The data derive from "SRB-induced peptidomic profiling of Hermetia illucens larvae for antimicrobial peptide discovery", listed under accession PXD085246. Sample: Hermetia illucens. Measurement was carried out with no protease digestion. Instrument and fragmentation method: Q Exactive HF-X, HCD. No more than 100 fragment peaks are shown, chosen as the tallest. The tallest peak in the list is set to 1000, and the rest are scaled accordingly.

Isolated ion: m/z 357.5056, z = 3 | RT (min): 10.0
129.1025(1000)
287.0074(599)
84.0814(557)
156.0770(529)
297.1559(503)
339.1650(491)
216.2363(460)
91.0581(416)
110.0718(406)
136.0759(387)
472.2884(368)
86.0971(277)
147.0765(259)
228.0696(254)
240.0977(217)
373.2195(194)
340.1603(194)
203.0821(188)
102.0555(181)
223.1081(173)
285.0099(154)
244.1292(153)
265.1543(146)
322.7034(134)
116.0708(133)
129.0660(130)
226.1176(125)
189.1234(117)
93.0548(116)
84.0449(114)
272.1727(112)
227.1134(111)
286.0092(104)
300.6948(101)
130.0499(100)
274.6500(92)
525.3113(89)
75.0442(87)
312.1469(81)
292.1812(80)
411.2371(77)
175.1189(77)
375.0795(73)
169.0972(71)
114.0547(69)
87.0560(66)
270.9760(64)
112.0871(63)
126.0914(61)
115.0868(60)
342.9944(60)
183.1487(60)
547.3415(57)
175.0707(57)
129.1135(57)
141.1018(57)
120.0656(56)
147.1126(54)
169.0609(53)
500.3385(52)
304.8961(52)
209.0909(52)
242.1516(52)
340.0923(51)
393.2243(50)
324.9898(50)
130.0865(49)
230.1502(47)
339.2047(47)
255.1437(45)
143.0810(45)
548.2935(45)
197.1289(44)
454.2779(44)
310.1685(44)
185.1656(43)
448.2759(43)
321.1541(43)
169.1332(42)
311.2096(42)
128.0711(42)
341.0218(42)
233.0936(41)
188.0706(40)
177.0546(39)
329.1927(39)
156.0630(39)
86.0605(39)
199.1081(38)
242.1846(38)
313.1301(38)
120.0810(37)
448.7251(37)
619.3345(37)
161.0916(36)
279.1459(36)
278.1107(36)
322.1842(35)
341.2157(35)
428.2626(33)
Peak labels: 86.10 is immonium L/I | 87.06 is immonium N | 110.07 is immonium H | 136.08 is immonium Y | 147.08 is a2 | 156.08 is y1 | 175.07 is b2 | 227.11 is y2 | 274.65 is y5^2 | 310.17 is y6^2 | 393.22 is y4-H2O | 411.24 is y4 | 448.73 is y8^2 | 548.29 is y5 | 619.33 is y6
Best candidate: SSYNAHAIAH 99%
Mods: none | Organism: Hermetia illucens | Precursor neutral mass: 1069.495 Da | Residues the ladder does not order: Y3-N4, A7-I8